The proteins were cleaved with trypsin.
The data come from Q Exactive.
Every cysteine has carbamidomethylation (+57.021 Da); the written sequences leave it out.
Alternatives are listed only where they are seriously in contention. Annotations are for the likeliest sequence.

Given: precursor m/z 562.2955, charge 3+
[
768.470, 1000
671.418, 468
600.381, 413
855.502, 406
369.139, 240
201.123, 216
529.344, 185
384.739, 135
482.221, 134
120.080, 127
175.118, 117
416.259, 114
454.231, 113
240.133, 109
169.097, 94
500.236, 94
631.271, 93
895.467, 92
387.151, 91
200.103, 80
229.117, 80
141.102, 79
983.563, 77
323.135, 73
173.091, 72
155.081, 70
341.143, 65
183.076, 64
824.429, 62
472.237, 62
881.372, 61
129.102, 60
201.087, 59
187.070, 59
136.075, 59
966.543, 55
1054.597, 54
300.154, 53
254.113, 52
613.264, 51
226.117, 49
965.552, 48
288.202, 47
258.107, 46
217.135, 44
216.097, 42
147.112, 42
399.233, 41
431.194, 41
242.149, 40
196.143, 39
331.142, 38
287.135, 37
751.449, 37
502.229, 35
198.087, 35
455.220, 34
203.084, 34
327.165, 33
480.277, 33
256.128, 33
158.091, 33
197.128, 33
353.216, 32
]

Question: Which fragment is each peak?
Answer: {"y1 +R": 175.118, "y2 +L": 288.202, "y3 +Q": 416.259, "y4 +I": 529.344, "y5 +A": 600.381, "y6 +A": 671.418, "y7 +P": 768.470, "y7²⁺": 384.739, "y8 +S": 855.502, "y9 +Q": 983.563, "y10 +A": 1054.597, "b2 +EA": 201.087, "b4 +AD": 387.151, "b5 +I": 500.236, "b6 +M": 631.271, "y1-NH3": 158.091, "y3-NH3": 399.233, "y7-NH3": 751.449, "y9-H2O": 965.552, "b2-H2O": 183.076, "b3-H2O": 254.113, "b4-H2O": 369.139, "b5-H2O": 482.221, "b6-H2O": 613.264, "a2": 173.091, "a5": 472.237, "int. PA-CO": 141.102, "int. PA": 169.097, "int. AD": 187.070, "int. QS-H2O": 198.087, "int. AQ": 200.103, "int. DI-CO": 201.123, "int. MA": 203.084, "int. QS": 216.097, "int. DI": 229.117, "int. PAA": 240.133, "int. IQ": 242.149, "int. SPA": 256.128, "int. AAD": 258.107, "int. AQS": 287.135, "int. ADI": 300.154, "int. SPAA": 327.165, "int. MAQ": 331.142, "int. PAAI": 353.216, "int. ADIM": 431.194}

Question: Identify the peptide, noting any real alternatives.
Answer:
1. EAADIMAQSPAAIQLR: 99%